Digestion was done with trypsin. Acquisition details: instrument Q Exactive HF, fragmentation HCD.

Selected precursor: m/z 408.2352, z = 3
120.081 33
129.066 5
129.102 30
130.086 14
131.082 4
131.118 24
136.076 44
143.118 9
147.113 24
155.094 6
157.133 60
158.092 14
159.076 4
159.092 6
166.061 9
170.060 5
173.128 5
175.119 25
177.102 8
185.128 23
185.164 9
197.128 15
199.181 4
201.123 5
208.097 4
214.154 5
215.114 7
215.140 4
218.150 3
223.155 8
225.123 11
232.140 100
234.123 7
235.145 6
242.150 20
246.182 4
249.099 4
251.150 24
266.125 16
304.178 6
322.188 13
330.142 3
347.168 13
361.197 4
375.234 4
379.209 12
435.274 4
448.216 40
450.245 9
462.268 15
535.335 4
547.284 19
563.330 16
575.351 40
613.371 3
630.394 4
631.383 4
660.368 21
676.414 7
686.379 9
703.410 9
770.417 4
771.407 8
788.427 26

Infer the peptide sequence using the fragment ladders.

The precursor, m/z 408.2352 with charge state 3+, has neutral mass 1221.684 Da.

y-ion ladder, read starting at the C-terminus, from H2O plus a proton (19.018):
y1 175.119: +156.101 = R
y2 232.140: +57.021 = G
y3 347.168: +115.028 = D
y4 448.216: +101.048 = T
y5 547.284: +99.068 = V
y6 660.368: +113.084 = L/I
y7 788.427: +128.059 = Q
MH+ - last y ion: 434.26 = a gap (residues unknown)

b ions read from the N-terminal end; the starting point is a proton (1.007):
b2 185.128: +184.121 = tentatively A + L/I, order unknown
b4 435.274: +250.146 = tentatively H + L/I, order unknown
b5 563.330: +128.056 = Q
b6 676.414: +113.084 = L/I

These steps get as far as [gap 184.121][gap 250.146]QLVTDGR, leaving the gaps open. Leu and Ile weigh the same, so both are written L.

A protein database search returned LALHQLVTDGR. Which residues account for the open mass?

184.121 = LA (calculated 184.121)
250.146 = LH (calculated 250.143)
The whole peptide comes to 1221.683 Da, against 1221.684 measured.

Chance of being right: 0.98
Matched peaks: {"a2": 157.133, "y1-17": 158.092, "int. VT-28": 173.128, "y1": 175.119, "b2": 185.128, "int. VT": 201.123, "int. QL-28": 214.154, "y2-17": 215.114, "int. LH-28": 223.155, "y2": 232.140, "int. QL": 242.150, "int. LH": 251.150, "int. HQ": 266.125, "int. ALH": 322.188, "y3-17": 330.142, "y3": 347.168, "int. LHQ": 379.209, "b4": 435.274, "y4": 448.216, "int. ALHQ": 450.245, "a5": 535.335, "y5": 547.284, "b5": 563.330, "y6": 660.368, "b6": 676.414, "y7-18": 770.417, "y7-17": 771.407, "y7": 788.427}